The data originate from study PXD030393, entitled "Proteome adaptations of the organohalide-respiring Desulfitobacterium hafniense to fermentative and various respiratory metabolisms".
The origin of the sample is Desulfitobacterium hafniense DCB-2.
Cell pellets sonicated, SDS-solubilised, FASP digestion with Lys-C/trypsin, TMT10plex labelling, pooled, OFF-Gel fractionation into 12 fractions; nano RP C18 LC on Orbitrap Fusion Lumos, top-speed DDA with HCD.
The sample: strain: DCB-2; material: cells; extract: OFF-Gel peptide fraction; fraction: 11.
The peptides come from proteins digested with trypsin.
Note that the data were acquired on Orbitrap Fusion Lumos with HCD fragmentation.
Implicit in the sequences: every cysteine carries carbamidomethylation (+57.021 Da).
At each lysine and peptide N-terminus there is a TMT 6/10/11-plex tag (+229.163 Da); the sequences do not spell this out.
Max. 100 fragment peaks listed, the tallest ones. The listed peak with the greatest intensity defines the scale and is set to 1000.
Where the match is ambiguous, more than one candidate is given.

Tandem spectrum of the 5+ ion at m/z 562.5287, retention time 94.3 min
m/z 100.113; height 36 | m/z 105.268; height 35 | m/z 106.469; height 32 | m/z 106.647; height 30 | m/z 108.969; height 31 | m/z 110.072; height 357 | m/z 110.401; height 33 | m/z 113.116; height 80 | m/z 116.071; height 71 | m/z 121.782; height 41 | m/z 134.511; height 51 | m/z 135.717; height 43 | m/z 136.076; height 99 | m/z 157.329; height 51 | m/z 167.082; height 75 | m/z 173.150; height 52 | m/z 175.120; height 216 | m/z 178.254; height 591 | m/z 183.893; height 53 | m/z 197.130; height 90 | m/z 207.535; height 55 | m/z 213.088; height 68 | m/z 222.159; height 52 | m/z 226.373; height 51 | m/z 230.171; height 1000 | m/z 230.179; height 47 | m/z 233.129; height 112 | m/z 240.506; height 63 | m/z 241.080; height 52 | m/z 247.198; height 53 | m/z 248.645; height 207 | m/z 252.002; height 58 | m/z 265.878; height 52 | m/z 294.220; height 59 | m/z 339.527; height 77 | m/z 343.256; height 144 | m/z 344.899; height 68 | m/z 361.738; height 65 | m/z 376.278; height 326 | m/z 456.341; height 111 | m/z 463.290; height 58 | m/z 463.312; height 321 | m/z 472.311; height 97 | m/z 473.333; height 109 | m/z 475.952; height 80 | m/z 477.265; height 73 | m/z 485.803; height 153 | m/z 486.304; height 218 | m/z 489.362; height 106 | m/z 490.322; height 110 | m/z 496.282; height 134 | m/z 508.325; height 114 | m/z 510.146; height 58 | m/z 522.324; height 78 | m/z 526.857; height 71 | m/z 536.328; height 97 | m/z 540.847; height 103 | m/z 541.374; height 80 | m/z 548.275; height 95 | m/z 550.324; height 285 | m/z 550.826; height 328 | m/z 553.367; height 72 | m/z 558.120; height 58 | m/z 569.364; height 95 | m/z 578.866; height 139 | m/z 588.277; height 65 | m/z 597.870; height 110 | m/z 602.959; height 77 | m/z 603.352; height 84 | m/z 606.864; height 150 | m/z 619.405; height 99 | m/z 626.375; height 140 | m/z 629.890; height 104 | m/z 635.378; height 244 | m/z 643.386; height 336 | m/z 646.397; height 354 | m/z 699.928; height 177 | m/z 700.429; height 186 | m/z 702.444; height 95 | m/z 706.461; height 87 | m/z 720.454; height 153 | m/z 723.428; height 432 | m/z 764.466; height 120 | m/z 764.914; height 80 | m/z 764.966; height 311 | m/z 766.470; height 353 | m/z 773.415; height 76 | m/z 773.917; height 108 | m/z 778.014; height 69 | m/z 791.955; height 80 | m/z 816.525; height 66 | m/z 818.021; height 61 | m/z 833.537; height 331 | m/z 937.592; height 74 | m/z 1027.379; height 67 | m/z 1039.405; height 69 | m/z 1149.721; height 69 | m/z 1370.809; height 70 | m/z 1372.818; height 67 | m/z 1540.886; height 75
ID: IIYTLHELGM(ox)TPNKPYSK
Probability correct: 99%
Molecular formula: C121[13C]12H213N26[15N]3O34S; Source protein: DNA gyrase subunit A (gyrA, B8FXX1); Residues: 50-67; Organism: Desulfitobacterium hafniense; Precursor neutral mass: 2807.607 Da
Assigned peaks:
y1	376.278
y2	463.312
y3	626.375
y4	723.428
y5 2+	540.847
y6 2+	597.870
y7 2+	646.397
b1	343.256
b2	456.341
b3	619.405
b4	720.454
b5	833.537
b6 2+	485.803
b7 2+	550.324
b8 2+	606.864
b9 2+	635.378
b4-H2O	702.444
internal PNK	569.364
imm. H	110.072
imm. Y	136.076
intact tag	230.171
b7 2+ 13C	550.826